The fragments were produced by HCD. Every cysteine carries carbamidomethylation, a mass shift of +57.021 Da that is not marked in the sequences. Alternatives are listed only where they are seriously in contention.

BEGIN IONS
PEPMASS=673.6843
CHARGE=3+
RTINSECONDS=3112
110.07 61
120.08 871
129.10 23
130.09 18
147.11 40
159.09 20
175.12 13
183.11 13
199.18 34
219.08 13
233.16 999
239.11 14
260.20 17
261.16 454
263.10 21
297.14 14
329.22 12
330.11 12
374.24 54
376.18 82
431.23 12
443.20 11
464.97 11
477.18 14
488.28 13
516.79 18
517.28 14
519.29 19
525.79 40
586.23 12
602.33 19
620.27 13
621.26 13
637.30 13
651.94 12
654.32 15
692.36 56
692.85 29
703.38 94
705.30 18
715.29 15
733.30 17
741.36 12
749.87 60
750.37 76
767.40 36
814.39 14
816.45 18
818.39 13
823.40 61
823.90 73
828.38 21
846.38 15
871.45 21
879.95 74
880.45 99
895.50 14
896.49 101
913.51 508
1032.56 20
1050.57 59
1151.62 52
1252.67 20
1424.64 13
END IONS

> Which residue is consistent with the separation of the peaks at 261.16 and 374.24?
The gap amounts to 113.08; the matching residue is leucine or isoleucine (L/I) at residue mass 113.08.

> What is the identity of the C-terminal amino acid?
That is lysine (K).

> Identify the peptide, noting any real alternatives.
FLLFDMTTHPLTNNNIK
How sure: near certain
Next best: nothing close

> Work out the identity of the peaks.
| m/z | ion |
|---|---|
| 110.07 | immonium H |
| 120.08 | immonium F |
| 129.10 | y1-H2O |
| 130.09 | y1-NH3 |
| 147.11 | y1 |
| 233.16 | a2 |
| 239.11 | int. TH |
| 260.20 | y2 |
| 261.16 | b2 |
| 263.10 | int. FD |
| 374.24 | b3 |
| 376.18 | int. LFD |
| 488.28 | y4 |
| 516.79 | y9-H2O++ |
| 517.28 | y9-NH3++ |
| 525.79 | y9++ |
| 602.33 | y5 |
| 654.32 | int. PLTNNN |
| 692.36 | y12++ |
| 703.38 | y6 |
| 741.36 | y13-NH3++ |
| 749.87 | y13++ |
| 750.37 | y13++ 13C |
| 814.39 | b14-H2O++ |
| 816.45 | y7 |
| 823.40 | b14++ |
| 823.90 | b14++ 13C |
| 871.45 | y15-NH3++ |
| 879.95 | y15++ |
| 880.45 | y15++ 13C |
| 895.50 | y8-H2O |
| 896.49 | y8-NH3 |
| 913.51 | y8 |
| 1032.56 | y9-H2O |
| 1050.57 | y9 |
| 1151.62 | y10 |
| 1252.67 | y11 |

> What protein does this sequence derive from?
Golgi phosphoprotein 3 (GOLPH3, Q9H4A6), residues 194 to 210.

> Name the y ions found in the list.
y1, y2, y4, y5, y6, y7, y8, y9, y10, y11, y12, y13 and y15.

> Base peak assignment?
The signal at m/z 233.16 corresponds to a2, namely the first 2 residues (FL), charge 1+, minus CO.